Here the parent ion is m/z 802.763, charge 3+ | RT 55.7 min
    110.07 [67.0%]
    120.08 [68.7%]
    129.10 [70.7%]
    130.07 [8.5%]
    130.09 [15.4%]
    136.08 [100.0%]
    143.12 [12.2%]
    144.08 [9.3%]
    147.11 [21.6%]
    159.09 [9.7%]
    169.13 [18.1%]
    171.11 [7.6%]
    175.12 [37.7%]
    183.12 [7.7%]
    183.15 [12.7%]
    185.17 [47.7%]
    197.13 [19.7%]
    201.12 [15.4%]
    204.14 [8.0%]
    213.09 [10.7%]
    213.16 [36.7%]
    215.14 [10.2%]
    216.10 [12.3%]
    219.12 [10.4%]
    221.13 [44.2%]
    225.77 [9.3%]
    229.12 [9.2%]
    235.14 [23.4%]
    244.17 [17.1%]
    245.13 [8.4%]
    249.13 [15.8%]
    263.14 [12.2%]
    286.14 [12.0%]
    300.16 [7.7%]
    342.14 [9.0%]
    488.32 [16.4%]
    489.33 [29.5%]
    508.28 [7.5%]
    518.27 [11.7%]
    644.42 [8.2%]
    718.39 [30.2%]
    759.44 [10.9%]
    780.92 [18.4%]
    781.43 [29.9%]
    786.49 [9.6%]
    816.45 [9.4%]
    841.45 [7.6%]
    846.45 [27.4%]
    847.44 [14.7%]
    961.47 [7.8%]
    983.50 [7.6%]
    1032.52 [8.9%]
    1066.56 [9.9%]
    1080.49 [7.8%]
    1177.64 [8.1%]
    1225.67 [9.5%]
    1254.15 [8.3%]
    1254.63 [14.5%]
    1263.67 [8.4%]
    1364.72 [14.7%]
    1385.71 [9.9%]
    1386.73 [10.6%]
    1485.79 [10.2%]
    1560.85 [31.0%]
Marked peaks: y1 147.11, y5 644.42, y6 759.44, y11 1263.67, y12 1364.72, y14 1560.85, y14++ 780.92, y15++ 816.45, y18++ 983.50, b2 213.16, b8 846.45, y1-H2O 129.10, y1-NH3 130.09, y19-NH3++ 1032.52, a2 185.17, int. LDG 286.14, imm F 120.08, imm Y 136.08, y14++ isotope 781.43
Likeliest peptide: IVLDGYNAPVTSGNFVDLVERK (confidence 0.90)
Modified residues: none
Intensity explained: 45%
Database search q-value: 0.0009
Neutral mass: 2405.267 Da
Stretches of unproven order: I1-V2, L3-D4, G5-N7, P9-V10, S12-V16, L18-R21

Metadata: Organism of origin: Triticum aestivum. GFP-tagged wheat proteins TaRACK1B, TaSGT1 and TaHSP90 were transiently expressed in wheat protoplasts and immunoprecipitated to identify their co-purifying interacting proteins by LC-MS/MS. Each run holds the pull-down of one bait protein. Digestion: trypsin. The method of fragmentation was HCD.